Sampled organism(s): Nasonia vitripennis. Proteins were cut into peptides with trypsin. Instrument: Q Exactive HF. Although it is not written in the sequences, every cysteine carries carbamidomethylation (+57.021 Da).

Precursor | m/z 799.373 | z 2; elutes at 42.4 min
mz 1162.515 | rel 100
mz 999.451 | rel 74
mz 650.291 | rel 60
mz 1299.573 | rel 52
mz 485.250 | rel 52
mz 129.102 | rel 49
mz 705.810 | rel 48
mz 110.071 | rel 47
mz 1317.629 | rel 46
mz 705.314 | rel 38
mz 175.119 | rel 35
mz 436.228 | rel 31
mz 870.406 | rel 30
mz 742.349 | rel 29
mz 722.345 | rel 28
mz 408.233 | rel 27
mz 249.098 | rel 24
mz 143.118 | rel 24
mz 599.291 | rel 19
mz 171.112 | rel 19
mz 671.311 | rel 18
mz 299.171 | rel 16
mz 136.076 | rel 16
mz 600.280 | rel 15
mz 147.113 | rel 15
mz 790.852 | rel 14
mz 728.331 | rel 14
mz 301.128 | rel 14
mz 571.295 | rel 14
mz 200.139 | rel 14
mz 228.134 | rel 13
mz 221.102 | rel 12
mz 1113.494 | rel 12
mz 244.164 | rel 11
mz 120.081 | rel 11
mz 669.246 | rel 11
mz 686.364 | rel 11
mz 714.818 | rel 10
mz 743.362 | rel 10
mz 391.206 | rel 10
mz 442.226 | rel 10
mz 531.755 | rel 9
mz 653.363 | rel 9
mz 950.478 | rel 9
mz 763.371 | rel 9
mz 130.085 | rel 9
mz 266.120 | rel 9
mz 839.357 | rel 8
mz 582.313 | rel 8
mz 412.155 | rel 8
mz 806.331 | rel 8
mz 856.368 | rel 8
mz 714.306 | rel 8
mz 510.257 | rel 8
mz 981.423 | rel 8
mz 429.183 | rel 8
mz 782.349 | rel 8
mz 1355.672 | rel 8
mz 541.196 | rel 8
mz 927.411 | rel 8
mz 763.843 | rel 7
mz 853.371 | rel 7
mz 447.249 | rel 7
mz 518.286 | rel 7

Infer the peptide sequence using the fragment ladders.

The precursor m/z of 799.373 at charge 2+ translates to a neutral mass of 1596.731 Da.

y ions: C-terminus first, starting mass water plus a proton (19.018):
y1 175.119: +156.101 = R
y3 485.250: +310.131 = a gap that could be F + Y
y4 600.280: +115.030 = D
y5 671.311: +71.031 = A
y6 742.349: +71.038 = A
y7 870.406: +128.057 = Q
y8 999.451: +129.045 = E
y9 1162.515: +163.064 = Y
y10 1299.573: +137.058 = H
From the end of the y ladder to the whole peptide (MH+): 298.17 = an unread stretch

b ions read from the N-terminal end; the starting point is a proton (1.007):
b2 171.112: +170.105 = a gap that could be A + V, or G + L/I
b3 299.171: +128.059 = Q
b4 436.228: +137.057 = H
b5 599.291: +163.063 = Y
b6 728.331: +129.040 = E
b(n) 1113.494: +385.163 = an unread stretch
Final b -> MH+ less water: 466.23 = an unread stretch

Result: [170.105]QHYEQAAD[310.131]R, incomplete where a mass is shown.

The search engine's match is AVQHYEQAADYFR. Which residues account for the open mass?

170.105 = AV (calculated 170.106)
310.131 = YF (calculated 310.132)
Its calculated mass is 1596.732 Da, and the precursor gives 1596.731.

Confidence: confident, 99%
Assigned peaks:
  110.071 imm. H
  120.081 imm. F
  136.076 imm. Y
  143.118 a2
  171.112 b2
  175.119 y1
  200.139 int(VQ-CO)
  228.134 int(VQ)
  299.171 b3
  301.128 int(HY)
  408.233 a4
  436.228 b4
  485.250 y3
  571.295 a5
  599.291 b5
  600.280 y4
  650.291 y10²⁺
  671.311 y5
  705.314 y11-H2O²⁺
  705.810 y11-NH3²⁺
  728.331 b6
  742.349 y6
  790.852 prec-NH3²⁺
  870.406 y7
  999.451 y8
  1113.494 b10
  1162.515 y9
  1299.573 y10